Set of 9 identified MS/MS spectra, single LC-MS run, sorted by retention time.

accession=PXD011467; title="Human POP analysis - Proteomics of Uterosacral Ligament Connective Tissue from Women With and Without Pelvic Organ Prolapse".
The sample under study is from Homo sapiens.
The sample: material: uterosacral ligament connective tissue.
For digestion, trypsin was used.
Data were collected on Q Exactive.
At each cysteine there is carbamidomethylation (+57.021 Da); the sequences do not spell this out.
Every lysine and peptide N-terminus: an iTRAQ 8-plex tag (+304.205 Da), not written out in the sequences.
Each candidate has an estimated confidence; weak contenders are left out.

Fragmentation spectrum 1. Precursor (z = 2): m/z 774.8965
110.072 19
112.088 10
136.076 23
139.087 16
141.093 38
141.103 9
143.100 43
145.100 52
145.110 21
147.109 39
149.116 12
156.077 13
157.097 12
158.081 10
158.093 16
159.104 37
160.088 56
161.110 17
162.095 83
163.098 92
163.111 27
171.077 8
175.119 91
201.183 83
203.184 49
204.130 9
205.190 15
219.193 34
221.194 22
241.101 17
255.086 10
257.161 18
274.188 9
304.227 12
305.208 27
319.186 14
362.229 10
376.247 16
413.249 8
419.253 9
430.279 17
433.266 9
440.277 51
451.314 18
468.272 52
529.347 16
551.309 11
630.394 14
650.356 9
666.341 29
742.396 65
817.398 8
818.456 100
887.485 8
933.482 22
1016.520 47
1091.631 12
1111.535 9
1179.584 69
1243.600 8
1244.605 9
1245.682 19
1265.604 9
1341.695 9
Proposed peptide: YM(ox)DGMTVGVVR as its M+1 isotope
Confidence: near certain, 99%
Bond coverage: 8 of 10
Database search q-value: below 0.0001
Taxon: Homo sapiens
Observed mass: 1547.778 Da (M+1 peak)
Ion assignments:
110.072 19 unassigned
112.088 10 immonium R-NH3
136.076 23 immonium Y
139.087 16 unassigned
141.093 38 unassigned
141.103 9 unassigned
143.100 43 unassigned
145.100 52 unassigned
145.110 21 unassigned
147.109 39 unassigned
149.116 12 unassigned
156.077 13 unassigned
157.097 12 unassigned
158.081 10 unassigned
158.093 16 y1-NH3
159.104 37 unassigned
160.088 56 unassigned
161.110 17 unassigned
162.095 83 unassigned
163.098 92 unassigned
163.111 27 unassigned
171.077 8 unassigned
175.119 91 y1
201.183 83 unassigned
203.184 49 unassigned
204.130 9 unassigned
205.190 15 unassigned
219.193 34 unassigned
221.194 22 unassigned
241.101 17 unassigned
255.086 10 unassigned
257.161 18 y2-NH3
274.188 9 y2
304.227 12 unassigned
305.208 27 unassigned
319.186 14 unassigned
362.229 10 unassigned
376.247 16 unassigned
413.249 8 y4-NH3
419.253 9 unassigned
430.279 17 y4
433.266 9 unassigned
440.277 51 a1
451.314 18 unassigned
468.272 52 b1
529.347 16 y5
551.309 11 b2-CH4SO
630.394 14 y6
650.356 9 unassigned
666.341 29 b3-CH4SO
742.396 65 prec-CH4SO^2
817.398 8 unassigned
818.456 100 y8
887.485 8 unassigned
933.482 22 y9
1016.520 47 y10-CH4SO
1091.631 12 unassigned
1111.535 9 b8-CH4SO
1179.584 69 unassigned
1243.600 8 unassigned
1244.605 9 unassigned
1245.682 19 unassigned
1265.604 9 unassigned
1341.695 9 unassigned

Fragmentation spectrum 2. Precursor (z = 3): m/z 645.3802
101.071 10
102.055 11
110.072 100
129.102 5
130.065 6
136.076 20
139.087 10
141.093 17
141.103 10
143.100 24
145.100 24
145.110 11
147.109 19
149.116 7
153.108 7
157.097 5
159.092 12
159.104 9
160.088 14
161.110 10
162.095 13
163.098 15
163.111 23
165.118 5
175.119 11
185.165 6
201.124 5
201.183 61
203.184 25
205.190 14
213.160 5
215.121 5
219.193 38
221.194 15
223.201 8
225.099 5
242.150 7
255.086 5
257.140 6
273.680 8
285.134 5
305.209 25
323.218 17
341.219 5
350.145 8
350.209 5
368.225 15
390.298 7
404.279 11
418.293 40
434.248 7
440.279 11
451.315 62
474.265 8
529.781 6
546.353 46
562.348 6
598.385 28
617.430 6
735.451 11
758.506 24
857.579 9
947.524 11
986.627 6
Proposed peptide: IQVLVEPDHFK as its M+1 isotope
Confidence: near certain, 99%
Bond coverage: 8 of 10
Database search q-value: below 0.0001
Taxon: Homo sapiens
Observed mass: 1933.119 Da (M+1 peak)
Ion assignments:
101.071 10 immonium Q
102.055 11 immonium E
110.072 100 immonium H
129.102 5 unassigned
130.065 6 unassigned
136.076 20 unassigned
139.087 10 unassigned
141.093 17 unassigned
141.103 10 unassigned
143.100 24 unassigned
145.100 24 unassigned
145.110 11 unassigned
147.109 19 unassigned
149.116 7 unassigned
153.108 7 unassigned
157.097 5 unassigned
159.092 12 unassigned
159.104 9 unassigned
160.088 14 unassigned
161.110 10 unassigned
162.095 13 unassigned
163.098 15 unassigned
163.111 23 unassigned
165.118 5 unassigned
175.119 11 unassigned
185.165 6 unassigned
201.124 5 unassigned
201.183 61 unassigned
203.184 25 unassigned
205.190 14 unassigned
213.160 5 unassigned
215.121 5 unassigned
219.193 38 unassigned
221.194 15 unassigned
223.201 8 unassigned
225.099 5 unassigned
242.150 7 unassigned
255.086 5 unassigned
257.140 6 unassigned
273.680 8 unassigned
285.134 5 unassigned
305.209 25 tag ion
323.218 17 unassigned
341.219 5 int QVL
350.145 8 int PDH
350.209 5 unassigned
368.225 15 y3^2
390.298 7 a1
404.279 11 unassigned
418.293 40 b1
434.248 7 unassigned
440.279 11 unassigned
451.315 62 y1
474.265 8 y5^2
529.781 6 y6-H2O^2
546.353 46 b2
562.348 6 unassigned
598.385 28 y2
617.430 6 a3
735.451 11 y3
758.506 24 b4
857.579 9 b5
947.524 11 y5
986.627 6 b6

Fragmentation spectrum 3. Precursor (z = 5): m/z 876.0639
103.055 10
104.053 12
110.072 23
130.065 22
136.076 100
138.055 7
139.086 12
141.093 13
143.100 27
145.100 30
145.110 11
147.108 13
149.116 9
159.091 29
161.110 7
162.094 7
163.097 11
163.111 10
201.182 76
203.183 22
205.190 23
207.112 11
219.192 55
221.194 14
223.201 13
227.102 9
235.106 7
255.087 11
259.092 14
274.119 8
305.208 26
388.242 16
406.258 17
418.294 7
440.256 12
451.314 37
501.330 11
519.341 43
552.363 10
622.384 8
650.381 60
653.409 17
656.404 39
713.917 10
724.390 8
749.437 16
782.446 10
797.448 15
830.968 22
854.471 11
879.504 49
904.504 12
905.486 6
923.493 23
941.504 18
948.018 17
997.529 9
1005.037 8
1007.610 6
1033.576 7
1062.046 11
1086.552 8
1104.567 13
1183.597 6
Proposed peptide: TLMFGSYLDDEKNWGLSFYADKPETTK as its M+3 isotope
Confidence: very likely, 95%
Bond coverage: 20 of 26
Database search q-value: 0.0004
Taxon: Homo sapiens
Observed mass: 4375.283 Da (M+3 peak)
Ion assignments:
103.055 10 unassigned
104.053 12 immonium M
110.072 23 unassigned
130.065 22 unassigned
136.076 100 immonium Y
138.055 7 unassigned
139.086 12 unassigned
141.093 13 unassigned
143.100 27 unassigned
145.100 30 unassigned
145.110 11 unassigned
147.108 13 unassigned
149.116 9 unassigned
159.091 29 immonium W
161.110 7 unassigned
162.094 7 unassigned
163.097 11 unassigned
163.111 10 unassigned
201.182 76 unassigned
203.183 22 unassigned
205.190 23 unassigned
207.112 11 int SF-CO
219.192 55 unassigned
221.194 14 unassigned
223.201 13 unassigned
227.102 9 int PE
235.106 7 int SF
255.087 11 unassigned
259.092 14 unassigned
274.119 8 unassigned
305.208 26 tag ion
388.242 16 unassigned
406.258 17 b1
418.294 7 unassigned
440.256 12 y5^2
451.314 37 y1
501.330 11 b2-H2O
519.341 43 b2
552.363 10 y2
622.384 8 a3
650.381 60 b3
653.409 17 y3
656.404 39 y6^2
713.917 10 y7^2
724.390 8 unassigned
749.437 16 y8^2
782.446 10 y4
797.448 15 b4
830.968 22 y9^2
854.471 11 b5
879.504 49 y5
904.504 12 y10^2
905.486 6 unassigned
923.493 23 b6-H2O
941.504 18 b6
948.018 17 y11^2
997.529 9 unassigned
1005.037 8 unassigned
1007.610 6 unassigned
1033.576 7 unassigned
1062.046 11 b13^2
1086.552 8 b7-H2O
1104.567 13 b7
1183.597 6 b15^2

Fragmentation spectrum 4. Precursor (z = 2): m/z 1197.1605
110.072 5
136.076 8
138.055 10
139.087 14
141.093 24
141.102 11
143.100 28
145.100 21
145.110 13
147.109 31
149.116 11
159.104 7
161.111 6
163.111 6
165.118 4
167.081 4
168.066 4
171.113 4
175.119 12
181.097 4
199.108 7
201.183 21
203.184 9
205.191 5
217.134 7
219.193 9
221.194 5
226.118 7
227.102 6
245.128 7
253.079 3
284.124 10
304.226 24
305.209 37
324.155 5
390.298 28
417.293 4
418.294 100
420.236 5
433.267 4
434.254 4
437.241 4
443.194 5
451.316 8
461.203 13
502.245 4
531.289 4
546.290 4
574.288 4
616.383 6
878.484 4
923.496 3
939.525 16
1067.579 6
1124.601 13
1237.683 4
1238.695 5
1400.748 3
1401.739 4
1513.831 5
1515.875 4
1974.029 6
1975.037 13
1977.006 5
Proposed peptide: IPFTDIYIGGAPPEILQSR as its M+2 isotope
Confidence: near certain, 99%
Bond coverage: 9 of 18
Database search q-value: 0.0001
Taxon: Homo sapiens
Observed mass: 2392.306 Da (M+2 peak)
Ion assignments:
110.072 5 unassigned
136.076 8 immonium Y
138.055 10 unassigned
139.087 14 unassigned
141.093 24 unassigned
141.102 11 unassigned
143.100 28 unassigned
145.100 21 unassigned
145.110 13 unassigned
147.109 31 unassigned
149.116 11 unassigned
159.104 7 unassigned
161.111 6 unassigned
163.111 6 unassigned
165.118 4 unassigned
167.081 4 unassigned
168.066 4 unassigned
171.113 4 unassigned
175.119 12 y1
181.097 4 unassigned
199.108 7 unassigned
201.183 21 unassigned
203.184 9 unassigned
205.191 5 unassigned
217.134 7 unassigned
219.193 9 unassigned
221.194 5 unassigned
226.118 7 int GAP
227.102 6 unassigned
245.128 7 unassigned
253.079 3 unassigned
284.124 10 unassigned
304.226 24 unassigned
305.209 37 tag ion
324.155 5 int PPE
390.298 28 a1
417.293 4 unassigned
418.294 100 b1
420.236 5 unassigned
433.267 4 unassigned
434.254 4 unassigned
437.241 4 int PPEI
443.194 5 unassigned
451.316 8 unassigned
461.203 13 int PFTD
502.245 4 unassigned
531.289 4 unassigned
546.290 4 unassigned
574.288 4 int PFTDI
616.383 6 y5
878.484 4 b5
923.496 3 unassigned
939.525 16 y8
1067.579 6 y10
1124.601 13 y11
1237.683 4 y12
1238.695 5 y12 isotope
1400.748 3 y13
1401.739 4 y13 isotope
1513.831 5 y14
1515.875 4 unassigned
1974.029 6 y18
1975.037 13 y18 isotope
1977.006 5 unassigned

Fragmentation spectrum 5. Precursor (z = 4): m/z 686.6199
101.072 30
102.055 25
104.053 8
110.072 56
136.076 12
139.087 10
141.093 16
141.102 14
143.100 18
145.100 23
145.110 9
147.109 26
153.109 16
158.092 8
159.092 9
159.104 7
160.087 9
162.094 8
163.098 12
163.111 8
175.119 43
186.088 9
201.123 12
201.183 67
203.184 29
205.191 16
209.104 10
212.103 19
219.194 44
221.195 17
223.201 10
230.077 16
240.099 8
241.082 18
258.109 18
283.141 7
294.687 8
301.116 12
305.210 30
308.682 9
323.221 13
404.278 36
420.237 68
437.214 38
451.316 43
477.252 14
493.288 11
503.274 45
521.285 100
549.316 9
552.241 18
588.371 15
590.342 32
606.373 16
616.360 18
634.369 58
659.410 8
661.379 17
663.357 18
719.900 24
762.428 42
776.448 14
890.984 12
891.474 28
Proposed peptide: DTLQEANDILNNLKDFDR as its M+1 isotope
Confidence: near certain, 98%
Bond coverage: 13 of 17
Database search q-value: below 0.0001
Taxon: Homo sapiens
Observed mass: 2742.450 Da (M+1 peak)
Ion assignments:
101.072 30 immonium Q
102.055 25 immonium E
104.053 8 unassigned
110.072 56 unassigned
136.076 12 unassigned
139.087 10 unassigned
141.093 16 unassigned
141.102 14 unassigned
143.100 18 unassigned
145.100 23 unassigned
145.110 9 unassigned
147.109 26 unassigned
153.109 16 unassigned
158.092 8 y1-NH3
159.092 9 unassigned
159.104 7 unassigned
160.087 9 unassigned
162.094 8 unassigned
163.098 12 unassigned
163.111 8 unassigned
175.119 43 y1
186.088 9 int AN
201.123 12 unassigned
201.183 67 unassigned
203.184 29 unassigned
205.191 16 unassigned
209.104 10 unassigned
212.103 19 unassigned
219.194 44 unassigned
221.195 17 unassigned
223.201 10 unassigned
230.077 16 int ND
240.099 8 int QE-H2O
241.082 18 unassigned
258.109 18 int QE
283.141 7 unassigned
294.687 8 unassigned
301.116 12 int AND
305.210 30 tag ion
308.682 9 unassigned
323.221 13 unassigned
404.278 36 unassigned
420.237 68 b1
437.214 38 y3
451.316 43 unassigned
477.252 14 unassigned
493.288 11 a2
503.274 45 b2-H2O
521.285 100 b2
549.316 9 y6^2
552.241 18 y4
588.371 15 unassigned
590.342 32 unassigned
606.373 16 a3
616.360 18 b3-H2O
634.369 58 b3
659.410 8 unassigned
661.379 17 unassigned
663.357 18 y8^2
719.900 24 y9^2
762.428 42 b4
776.448 14 y10^2
890.984 12 y12^2
891.474 28 b5

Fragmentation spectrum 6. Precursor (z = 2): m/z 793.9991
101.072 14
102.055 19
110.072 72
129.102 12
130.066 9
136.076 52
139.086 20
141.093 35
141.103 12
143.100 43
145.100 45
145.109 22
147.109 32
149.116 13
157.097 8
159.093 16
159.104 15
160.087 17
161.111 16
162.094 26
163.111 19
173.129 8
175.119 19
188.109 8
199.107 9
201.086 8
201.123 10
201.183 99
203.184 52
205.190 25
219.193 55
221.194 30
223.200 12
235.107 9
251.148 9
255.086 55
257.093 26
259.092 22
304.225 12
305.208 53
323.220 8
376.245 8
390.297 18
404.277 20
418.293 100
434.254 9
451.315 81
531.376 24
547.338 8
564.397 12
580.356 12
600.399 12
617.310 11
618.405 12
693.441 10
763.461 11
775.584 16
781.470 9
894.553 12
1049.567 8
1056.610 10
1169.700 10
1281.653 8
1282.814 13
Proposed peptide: ILSYLLEK
Confidence: very likely, 95%
Not ruled out: IISYLIEK (long shot, 5%)
Leucine and isoleucine cannot be told apart here.
Bond coverage: 7 of 7
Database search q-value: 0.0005
Observed mass: 1585.984 Da
Ion assignments (best match):
101.072 14 unassigned
102.055 19 immonium E
110.072 72 unassigned
129.102 12 unassigned
130.066 9 unassigned
136.076 52 immonium Y
139.086 20 unassigned
141.093 35 unassigned
141.103 12 unassigned
143.100 43 unassigned
145.100 45 unassigned
145.109 22 unassigned
147.109 32 unassigned
149.116 13 unassigned
157.097 8 unassigned
159.093 16 unassigned
159.104 15 unassigned
160.087 17 unassigned
161.111 16 unassigned
162.094 26 unassigned
163.111 19 unassigned
173.129 8 unassigned
175.119 19 unassigned
188.109 8 unassigned
199.107 9 unassigned
201.086 8 unassigned
201.123 10 unassigned
201.183 99 unassigned
203.184 52 unassigned
205.190 25 unassigned
219.193 55 unassigned
221.194 30 unassigned
223.200 12 unassigned
235.107 9 unassigned
251.148 9 unassigned
255.086 55 unassigned
257.093 26 unassigned
259.092 22 unassigned
304.225 12 unassigned
305.208 53 tag ion
323.220 8 unassigned
376.245 8 unassigned
390.297 18 a1
404.277 20 unassigned
418.293 100 b1
434.254 9 unassigned
451.315 81 y1
531.376 24 b2
547.338 8 unassigned
564.397 12 unassigned
580.356 12 y2
600.399 12 b3-H2O
617.310 11 unassigned
618.405 12 b3
693.441 10 y3
763.461 11 b4-H2O
775.584 16 unassigned
781.470 9 b4
894.553 12 b5
1049.567 8 unassigned
1056.610 10 y6
1169.700 10 y7
1281.653 8 unassigned
1282.814 13 unassigned

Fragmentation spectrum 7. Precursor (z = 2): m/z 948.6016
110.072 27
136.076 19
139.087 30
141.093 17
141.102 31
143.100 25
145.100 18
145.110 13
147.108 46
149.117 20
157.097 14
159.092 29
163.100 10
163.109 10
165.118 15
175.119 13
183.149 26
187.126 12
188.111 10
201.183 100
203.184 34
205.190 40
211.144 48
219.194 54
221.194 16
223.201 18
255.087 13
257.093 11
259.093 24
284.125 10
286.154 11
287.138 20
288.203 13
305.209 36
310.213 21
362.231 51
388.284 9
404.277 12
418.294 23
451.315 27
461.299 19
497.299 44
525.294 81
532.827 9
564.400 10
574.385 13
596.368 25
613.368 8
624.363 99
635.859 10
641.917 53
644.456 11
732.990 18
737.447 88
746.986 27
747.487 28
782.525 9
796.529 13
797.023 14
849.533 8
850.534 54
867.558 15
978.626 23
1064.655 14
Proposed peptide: GYVIIKPLVWV as its M+1 isotope
Confidence: near certain, 99%
Bond coverage: 7 of 10
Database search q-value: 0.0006
Taxon: Homo sapiens
Observed mass: 1895.189 Da (M+1 peak)
Ion assignments:
110.072 27 unassigned
136.076 19 immonium Y
139.087 30 unassigned
141.093 17 unassigned
141.102 31 unassigned
143.100 25 unassigned
145.100 18 unassigned
145.110 13 unassigned
147.108 46 unassigned
149.117 20 unassigned
157.097 14 unassigned
159.092 29 immonium W
163.100 10 unassigned
163.109 10 unassigned
165.118 15 unassigned
175.119 13 unassigned
183.149 26 unassigned
187.126 12 unassigned
188.111 10 unassigned
201.183 100 unassigned
203.184 34 unassigned
205.190 40 unassigned
211.144 48 unassigned
219.194 54 unassigned
221.194 16 unassigned
223.201 18 unassigned
255.087 13 unassigned
257.093 11 unassigned
259.093 24 unassigned
284.125 10 unassigned
286.154 11 y2-H2O
287.138 20 unassigned
288.203 13 unassigned
305.209 36 tag ion
310.213 21 int PLV
362.231 51 b1
388.284 9 unassigned
404.277 12 unassigned
418.294 23 unassigned
451.315 27 unassigned
461.299 19 unassigned
497.299 44 a2
525.294 81 b2
532.827 9 unassigned
564.400 10 unassigned
574.385 13 unassigned
596.368 25 a3
613.368 8 y5
624.363 99 b3
635.859 10 unassigned
641.917 53 b6^2
644.456 11 unassigned
732.990 18 unassigned
737.447 88 b4
746.986 27 b8^2
747.487 28 b8^2 isotope
782.525 9 unassigned
796.529 13 unassigned
797.023 14 unassigned
849.533 8 unassigned
850.534 54 b5
867.558 15 unassigned
978.626 23 unassigned
1064.655 14 unassigned

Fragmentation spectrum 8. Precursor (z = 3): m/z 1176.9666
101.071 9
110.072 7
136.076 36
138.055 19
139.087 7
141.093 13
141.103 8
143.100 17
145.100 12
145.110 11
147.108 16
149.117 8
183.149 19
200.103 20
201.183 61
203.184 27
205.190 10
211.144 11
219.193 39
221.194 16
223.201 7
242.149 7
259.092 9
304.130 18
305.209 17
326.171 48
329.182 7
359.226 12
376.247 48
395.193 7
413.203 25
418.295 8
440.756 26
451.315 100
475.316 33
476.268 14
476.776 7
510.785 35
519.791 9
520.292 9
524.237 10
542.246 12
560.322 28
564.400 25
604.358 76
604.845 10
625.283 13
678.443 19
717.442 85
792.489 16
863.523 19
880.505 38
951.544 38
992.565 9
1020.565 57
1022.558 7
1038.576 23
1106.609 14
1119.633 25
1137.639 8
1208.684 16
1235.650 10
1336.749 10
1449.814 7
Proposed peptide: AVEIYASVAQLSPLDSETLENEANNIK as its M+2 isotope
Confidence: near certain, 99%
Bond coverage: 19 of 26
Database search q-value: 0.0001
Taxon: Homo sapiens
Observed mass: 3527.878 Da (M+2 peak)
Ion assignments:
101.071 9 immonium Q
110.072 7 unassigned
136.076 36 immonium Y
138.055 19 unassigned
139.087 7 unassigned
141.093 13 unassigned
141.103 8 unassigned
143.100 17 unassigned
145.100 12 unassigned
145.110 11 unassigned
147.108 16 unassigned
149.117 8 unassigned
183.149 19 int PL-CO
200.103 20 int AQ
201.183 61 unassigned
203.184 27 unassigned
205.190 10 unassigned
211.144 11 int PL
219.193 39 unassigned
221.194 16 unassigned
223.201 7 unassigned
242.149 7 int QL
259.092 9 unassigned
304.130 18 unassigned
305.209 17 tag ion
326.171 48 int PLD
329.182 7 int QLS
359.226 12 unassigned
376.247 48 b1
395.193 7 unassigned
413.203 25 int SPLD
418.295 8 unassigned
440.756 26 unassigned
451.315 100 y1
475.316 33 b2
476.268 14 unassigned
476.776 7 unassigned
510.785 35 unassigned
519.791 9 unassigned
520.292 9 unassigned
524.237 10 unassigned
542.246 12 int PLDSE
560.322 28 unassigned
564.400 25 y2
604.358 76 b3
604.845 10 unassigned
625.283 13 unassigned
678.443 19 y3
717.442 85 b4
792.489 16 y4
863.523 19 y5
880.505 38 b5
951.544 38 b6
992.565 9 y6
1020.565 57 b7-H2O
1022.558 7 unassigned
1038.576 23 b7
1106.609 14 y7
1119.633 25 b8-H2O
1137.639 8 b8
1208.684 16 b9
1235.650 10 y8
1336.749 10 b10
1449.814 7 b11

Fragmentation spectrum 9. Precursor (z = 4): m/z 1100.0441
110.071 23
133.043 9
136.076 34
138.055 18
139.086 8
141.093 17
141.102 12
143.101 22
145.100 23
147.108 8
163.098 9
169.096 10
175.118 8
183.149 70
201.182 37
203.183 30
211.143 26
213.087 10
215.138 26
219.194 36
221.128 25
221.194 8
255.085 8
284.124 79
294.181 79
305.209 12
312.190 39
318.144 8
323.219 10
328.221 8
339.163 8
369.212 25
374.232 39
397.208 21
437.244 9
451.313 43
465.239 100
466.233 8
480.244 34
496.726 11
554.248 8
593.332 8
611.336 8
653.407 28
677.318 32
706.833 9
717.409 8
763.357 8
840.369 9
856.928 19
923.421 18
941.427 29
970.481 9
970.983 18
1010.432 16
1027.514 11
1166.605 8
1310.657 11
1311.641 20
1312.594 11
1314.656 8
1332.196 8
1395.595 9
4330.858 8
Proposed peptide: CPDYTCPITFSSPADITILLDGSASVGSHNFDTTK as its M+1 isotope
Confidence: very likely, 85%
Bond coverage: 9 of 34
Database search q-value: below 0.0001
Taxon: Homo sapiens
Observed mass: 4396.147 Da (M+1 peak)
Ion assignments:
110.071 23 immonium H
133.043 9 immonium C(cam)
136.076 34 immonium Y
138.055 18 unassigned
139.086 8 unassigned
141.093 17 unassigned
141.102 12 unassigned
143.101 22 unassigned
145.100 23 unassigned
147.108 8 unassigned
163.098 9 unassigned
169.096 10 unassigned
175.118 8 unassigned
183.149 70 unassigned
201.182 37 unassigned
203.183 30 unassigned
211.143 26 unassigned
213.087 10 unassigned
215.138 26 unassigned
219.194 36 unassigned
221.128 25 unassigned
221.194 8 unassigned
255.085 8 unassigned
284.124 79 int PAD
294.181 79 int PIT-H2O
305.209 12 tag ion
312.190 39 int PIT
318.144 8 unassigned
323.219 10 unassigned
328.221 8 int ITI
339.163 8 unassigned
369.212 25 unassigned
374.232 39 unassigned
397.208 21 int PADI
437.244 9 a1
451.313 43 y1
465.239 100 b1
466.233 8 unassigned
480.244 34 unassigned
496.726 11 unassigned
554.248 8 unassigned
593.332 8 unassigned
611.336 8 int PADITI
653.407 28 y3
677.318 32 b3
706.833 9 unassigned
717.409 8 unassigned
763.357 8 unassigned
840.369 9 unassigned
856.928 19 unassigned
923.421 18 b5-H2O
941.427 29 b5
970.481 9 y16^2
970.983 18 y16^2 isotope
1010.432 16 unassigned
1027.514 11 unassigned
1166.605 8 y7
1310.657 11 y9
1311.641 20 unassigned
1312.594 11 unassigned
1314.656 8 unassigned
1332.196 8 y23^2
1395.595 9 unassigned
4330.858 8 unassigned